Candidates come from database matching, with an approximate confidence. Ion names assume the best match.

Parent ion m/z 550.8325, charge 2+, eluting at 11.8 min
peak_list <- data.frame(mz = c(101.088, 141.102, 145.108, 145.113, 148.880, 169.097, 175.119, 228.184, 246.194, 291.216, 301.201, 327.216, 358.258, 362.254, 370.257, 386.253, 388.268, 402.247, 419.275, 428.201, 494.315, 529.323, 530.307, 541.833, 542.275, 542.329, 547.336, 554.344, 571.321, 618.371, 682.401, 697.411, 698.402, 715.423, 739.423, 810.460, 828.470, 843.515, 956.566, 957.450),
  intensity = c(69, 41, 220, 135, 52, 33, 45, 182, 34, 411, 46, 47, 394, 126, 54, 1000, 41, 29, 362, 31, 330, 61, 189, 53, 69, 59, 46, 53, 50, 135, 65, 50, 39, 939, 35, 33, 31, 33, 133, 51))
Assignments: 291.216 [y1] | 362.254 [y2] | 419.275 [y3] | 547.336 [y4] | 618.371 [y5] | 715.423 [y6] | 494.315 [y7^2] | 386.253 [b2] | 554.344 [b4] | 682.401 [b5] | 739.423 [b6] | 810.460 [b7] | 402.247 [y3-NH3] | 529.323 [y4-H2O] | 530.307 [y4-NH3] | 698.402 [y6-NH3] | 358.258 [a2] | 541.833 [prec-H2O^2] | 542.329 [prec-NH3^2] | 141.102 [int. PA-CO] | 169.097 [int. PA] | 370.257 [int. K(itraq4)P]
Leading candidate: (ac)-AK(itraq4)PAQGAK(itraq4) [confident, 99%]
Mods: acetylation on the N-terminus, an iTRAQ 4-plex tag on K2 and an iTRAQ 4-plex tag on K8
Precursor mass error: -8.1 ppm
Share of listed intensity explained: 77%
Backbone bonds with an ion: 7 of 7
Source protein: Annexin A6 (ANXA6, P08133)
Protein positions: 2-9
Organism: Homo sapiens

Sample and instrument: Derived from Homo sapiens. Sample conditions: material: brain vessel tissue; groups in itraq mix: control and three intracranial aneurysm subgroups (pooled). Digestion protease: trypsin. Mass spectrometer LTQ Orbitrap, fragmentation HCD.